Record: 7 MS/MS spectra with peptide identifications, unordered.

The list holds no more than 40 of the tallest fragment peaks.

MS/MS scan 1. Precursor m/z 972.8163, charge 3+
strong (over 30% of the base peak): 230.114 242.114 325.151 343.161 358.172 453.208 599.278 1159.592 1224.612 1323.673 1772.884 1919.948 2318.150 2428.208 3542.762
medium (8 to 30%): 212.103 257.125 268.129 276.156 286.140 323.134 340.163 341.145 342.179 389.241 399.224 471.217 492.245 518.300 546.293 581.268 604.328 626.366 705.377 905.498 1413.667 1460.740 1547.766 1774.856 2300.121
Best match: (ac)-AQTQQPSTIFPQSHVGFDSITSQIEK, probability 99%
Formula: C128H198N34O44
Theoretical neutral mass: 2915.4301 Da
Measured neutral mass: 2915.427 Da
Annotated peaks: 276.156 is y2 +EK | 389.241 is y3 +I | 604.328 is y5 +SQ | 705.377 is y6 +T | 905.498 is y8 +SI | 1224.612 is y11 +GFD | 1323.673 is y12 +V | 1460.740 is y13 +H | 1547.766 is y14 +S | 1772.884 is y16 +PQ | 1919.948 is y17 +F | 2318.150 is y21 | 1159.592 is y21 2+ | 242.114 is b2 +(ac)-AQ | 343.161 is b3 +T | 471.217 is b4 +Q | 599.278 is b5 +Q | 2428.208 is y22-H2O | 325.151 is b3-H2O | 453.208 is b4-H2O | 581.268 is b5-H2O | 212.103 is internal QT-H2O | 230.114 is internal QT | 257.125 is internal QQ | 268.129 is internal PST-H2O | 286.140 is internal PST | 340.163 is internal QTQ-H2O | 358.172 is internal QTQ | 399.224 is internal PSTI | 546.293 is internal PSTIF

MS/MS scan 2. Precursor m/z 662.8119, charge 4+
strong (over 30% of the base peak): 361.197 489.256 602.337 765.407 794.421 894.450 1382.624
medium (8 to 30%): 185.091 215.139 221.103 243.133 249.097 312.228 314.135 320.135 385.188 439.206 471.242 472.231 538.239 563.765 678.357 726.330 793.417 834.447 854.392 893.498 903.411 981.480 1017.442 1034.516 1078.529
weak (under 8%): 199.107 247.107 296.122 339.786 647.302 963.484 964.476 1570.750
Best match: (pyro)-QHAFAHIDNHLDSTPSEYIQWR, probability 99%
Formula: C119H166N34O36
Theoretical neutral mass: 2647.2204 Da
Measured neutral mass: 2647.218 Da
Annotated peaks: 361.197 is y2 +WR | 489.256 is y3 +Q | 602.337 is y4 +I | 765.407 is y5 +Y | 894.450 is y6 +E | 981.480 is y7 +S | 1078.529 is y8 +P | 249.097 is b2 +(pyro)-QH | 320.135 is b3 +A | 538.239 is b5 +FA | 903.411 is b8 +HID | 1017.442 is b9 +N | 1382.624 is b12 +HLD | 471.242 is y3-H2O | 472.231 is y3-NH3 | 726.330 is b13-H2O 2+ | 221.103 is a2 | 185.091 is internal PS | 199.107 is internal TP | 296.122 is internal PSE-H2O | 314.135 is internal PSE

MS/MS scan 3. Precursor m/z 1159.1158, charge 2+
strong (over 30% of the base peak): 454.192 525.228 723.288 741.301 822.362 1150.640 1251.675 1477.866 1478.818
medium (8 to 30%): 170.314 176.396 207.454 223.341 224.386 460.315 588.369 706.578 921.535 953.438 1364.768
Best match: (pyro)-QLNDADTVLLTGATGYLGASLLK, probability 90%
Formula: C103H169N25O35
Theoretical neutral mass: 2316.2213 Da
Measured neutral mass: 2316.217 Da
Annotated peaks: 460.315 is y4 | 588.369 is y6 +GA | 921.535 is y9 +GYL | 1150.640 is y12 +GAT | 1251.675 is y13 +T | 1364.768 is y14 +L | 1477.866 is y15 +L | 454.192 is b4 | 525.228 is b5 +A | 741.301 is b7 +DT | 723.288 is b7-H2O | 822.362 is b8-H2O

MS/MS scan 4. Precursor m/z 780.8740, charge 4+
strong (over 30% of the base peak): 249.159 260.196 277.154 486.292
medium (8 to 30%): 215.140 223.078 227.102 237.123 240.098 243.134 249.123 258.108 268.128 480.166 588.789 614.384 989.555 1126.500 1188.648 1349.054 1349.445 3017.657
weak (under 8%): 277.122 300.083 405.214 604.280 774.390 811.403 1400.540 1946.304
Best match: LYIEQYSNDPSTYDQDAQDFLKPEIK, probability 90%
Formula: C140H206N32O49
Theoretical neutral mass: 3119.4611 Da
Protein: Phosphoglucomutase (BJF96_g7742, A0A2J8FEV0)
Protein positions: 507-532
Measured neutral mass: 3119.467 Da
Annotated peaks: 260.196 is y2 +IK | 486.292 is y4 +PE | 614.384 is y5 +K | 989.555 is y8 +DFL | 1188.648 is y10 +AQ | 277.154 is b2 +LY | 1126.500 is b9 | 249.159 is a2 | 215.140 is internal IE-CO | 227.102 is internal PE | 240.098 is internal EQ-H2O | 243.134 is internal IE | 258.108 is internal EQ

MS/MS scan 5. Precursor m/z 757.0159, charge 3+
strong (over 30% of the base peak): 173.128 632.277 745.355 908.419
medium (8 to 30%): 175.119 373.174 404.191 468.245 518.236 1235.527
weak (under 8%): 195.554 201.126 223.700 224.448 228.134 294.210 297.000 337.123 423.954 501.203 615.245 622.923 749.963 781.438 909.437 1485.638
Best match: SLDGLNLASVDEM(ox)YINNNDR, probability 90%
Formula: C93H149N27O37S
Theoretical neutral mass: 2268.0328 Da
Measured neutral mass: 2268.026 Da
Annotated peaks: 175.119 is y1 +R | 404.191 is y3 +ND | 518.236 is y4 +N | 632.277 is y5 +N | 745.355 is y6 +I | 908.419 is y7 +Y | 1485.638 is y12 | 201.126 is b2 +SL | 373.174 is b4 +DG | 501.203 is y4-NH3 | 615.245 is y5-NH3 | 1235.527 is y10-CH4SO | 468.245 is b5-H2O | 173.128 is a2 | 228.134 is internal LN

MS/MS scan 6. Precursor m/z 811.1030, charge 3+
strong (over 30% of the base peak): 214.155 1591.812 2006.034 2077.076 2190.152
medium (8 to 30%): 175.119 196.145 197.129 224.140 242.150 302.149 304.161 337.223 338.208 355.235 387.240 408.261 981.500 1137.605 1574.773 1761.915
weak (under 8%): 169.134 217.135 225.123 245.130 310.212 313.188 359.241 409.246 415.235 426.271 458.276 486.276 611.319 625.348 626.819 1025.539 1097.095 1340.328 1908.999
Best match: QIIAPFGIPIEDRPPVPSAEER, probability 99%
Formula: C110H175N29O33
Theoretical neutral mass: 2430.2907 Da
Protein: Ribosomal protein S17 (BJF96_g10042, A0A2J8DME2)
Protein positions: 86-107
Measured neutral mass: 2430.287 Da
Annotated peaks: 175.119 is y1 +R | 304.161 is y2 +E | 981.500 is y9 | 1137.605 is y10 +R | 626.819 is y11 2+ +D | 1591.812 is y14 +PIE | 1761.915 is y16 +GI | 1908.999 is y17 +F | 2006.034 is y18 +P | 2077.076 is y19 +A | 2190.152 is y20 +I | 242.150 is b2 +QI | 355.235 is b3 +I | 426.271 is b4 +A | 1574.773 is y14-NH3 | 224.140 is b2-H2O | 225.123 is b2-NH3 | 337.223 is b3-H2O | 338.208 is b3-NH3 | 408.261 is b4-H2O | 409.246 is b4-NH3 | 214.155 is a2 | 169.134 is internal PV-CO | 197.129 is internal PV | 217.135 is internal PF-CO | 245.130 is internal PF | 302.149 is internal PFG | 415.235 is internal PFGI | 611.319 is internal PIEDR

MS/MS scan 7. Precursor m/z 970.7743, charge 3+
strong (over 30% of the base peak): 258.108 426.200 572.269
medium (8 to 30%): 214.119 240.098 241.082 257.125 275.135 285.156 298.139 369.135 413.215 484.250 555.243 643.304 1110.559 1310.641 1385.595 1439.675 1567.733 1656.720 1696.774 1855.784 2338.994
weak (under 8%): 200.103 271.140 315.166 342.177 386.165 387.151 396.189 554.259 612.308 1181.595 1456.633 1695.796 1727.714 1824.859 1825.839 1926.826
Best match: AAAAQAQAEAARAEEQQEGGEEAAPAEQQ, probability 99%
Formula: C116H184N38O50
Theoretical neutral mass: 2909.3023 Da
Protein: 40S ribosomal protein S3 (BJF96_g4548, A0A2J8CNG2)
Protein positions: 234-262
Measured neutral mass: 2909.301 Da
Annotated peaks: 275.135 is y2 +QQ | 572.269 is y5 +PAE | 643.304 is y6 +A | 214.119 is b3 +AAA | 285.156 is b4 +A | 413.215 is b5 +Q | 484.250 is b6 +A | 612.308 is b7 +Q | 1110.559 is b12 | 1181.595 is b13 +A | 1310.641 is b14 +E | 1439.675 is b15 +E | 1567.733 is b16 +Q | 1695.796 is b17 +Q | 1824.859 is b18 +E | 257.125 is y2-H2O | 258.108 is y2-NH3 | 386.165 is y3-H2O | 387.151 is y3-NH3 | 554.259 is y5-H2O | 555.243 is y5-NH3 | 396.189 is b5-NH3 | 200.103 is internal AQ | 271.140 is internal AAQ | 298.139 is internal PAE | 342.177 is internal AAAQ | 426.200 is internal PAEQ

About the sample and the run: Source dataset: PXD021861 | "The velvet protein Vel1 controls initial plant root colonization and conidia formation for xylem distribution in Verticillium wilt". The analysed material came from Verticillium dahliae JR2. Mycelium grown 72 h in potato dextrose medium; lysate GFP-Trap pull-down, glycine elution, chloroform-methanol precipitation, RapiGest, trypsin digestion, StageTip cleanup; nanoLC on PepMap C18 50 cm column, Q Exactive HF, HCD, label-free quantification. The digesting enzyme was trypsin. The peptides were measured on Q Exactive HF. Where isotope peaks gave a fragment's charge, it was converted to its singly charged m/z.